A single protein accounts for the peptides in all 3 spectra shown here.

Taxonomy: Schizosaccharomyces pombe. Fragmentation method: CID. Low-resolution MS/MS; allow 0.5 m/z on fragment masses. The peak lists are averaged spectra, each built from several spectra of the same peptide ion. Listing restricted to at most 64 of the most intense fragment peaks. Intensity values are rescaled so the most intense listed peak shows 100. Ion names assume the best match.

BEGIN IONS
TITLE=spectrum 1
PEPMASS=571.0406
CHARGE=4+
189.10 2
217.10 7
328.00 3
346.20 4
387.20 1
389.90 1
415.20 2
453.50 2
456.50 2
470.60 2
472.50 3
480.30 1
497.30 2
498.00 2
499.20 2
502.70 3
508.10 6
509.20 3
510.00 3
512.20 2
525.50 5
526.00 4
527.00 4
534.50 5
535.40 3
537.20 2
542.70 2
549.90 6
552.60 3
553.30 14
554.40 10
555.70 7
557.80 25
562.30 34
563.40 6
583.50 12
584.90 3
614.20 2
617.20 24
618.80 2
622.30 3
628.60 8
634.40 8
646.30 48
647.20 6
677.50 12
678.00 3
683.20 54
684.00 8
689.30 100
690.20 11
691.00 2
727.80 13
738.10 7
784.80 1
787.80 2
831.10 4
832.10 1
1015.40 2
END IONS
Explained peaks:
  346.20 b3
  415.20 b4-H2O
  583.50 y17^3
  617.20 y18^3
  646.30 y19^3
  677.50 b20-H2O^3
  683.20 y20-H2O^3 or b20^3
  689.30 y20^3
  727.80 y21^3
  738.10 y14^2
  831.10 y16^2
Best hit: TDESTSSVTETKPVTSKPTASK
Estimated probability: 99%

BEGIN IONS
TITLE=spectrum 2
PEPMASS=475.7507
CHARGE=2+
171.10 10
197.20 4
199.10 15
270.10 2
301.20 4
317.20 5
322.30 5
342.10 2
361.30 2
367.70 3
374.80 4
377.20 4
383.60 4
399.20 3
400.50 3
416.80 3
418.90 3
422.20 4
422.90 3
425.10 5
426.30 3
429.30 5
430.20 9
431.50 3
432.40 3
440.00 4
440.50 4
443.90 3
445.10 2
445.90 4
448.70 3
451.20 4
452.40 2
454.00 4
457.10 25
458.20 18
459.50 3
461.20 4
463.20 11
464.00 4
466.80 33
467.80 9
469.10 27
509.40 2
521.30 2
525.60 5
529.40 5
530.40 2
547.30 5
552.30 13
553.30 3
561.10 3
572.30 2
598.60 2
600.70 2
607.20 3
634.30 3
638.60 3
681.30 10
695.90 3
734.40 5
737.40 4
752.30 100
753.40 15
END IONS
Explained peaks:
  171.10 a2
  199.10 b2
  270.10 b3
  322.30 y2
  399.20 b4
  451.20 y3
  466.80 p-H2O^2
  552.30 y4
  553.30 y4 iso1
  681.30 y5
  734.40 y6-H2O
  752.30 y6
  753.40 y6 iso1
Best hit: VVAETEFR
Estimated probability: 99%

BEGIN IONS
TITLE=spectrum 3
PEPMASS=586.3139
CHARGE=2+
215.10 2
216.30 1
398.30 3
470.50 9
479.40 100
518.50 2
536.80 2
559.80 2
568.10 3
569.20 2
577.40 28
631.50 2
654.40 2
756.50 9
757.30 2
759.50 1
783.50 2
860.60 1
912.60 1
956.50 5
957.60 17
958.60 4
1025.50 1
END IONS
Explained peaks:
  215.10 b2
  470.50 y8-H2O^2
  479.40 y8^2
  518.50 y4
  536.80 y9^2
  577.40 p-H2O^2
  631.50 y5
  654.40 b6
  783.50 b7
  912.60 b8
  957.60 y8
  958.60 y8 iso1
  1025.50 b9
Best hit: VDPTQLEELK
Estimated probability: 99%

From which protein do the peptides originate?
Nucleoporin nup211 (nup211, O74424).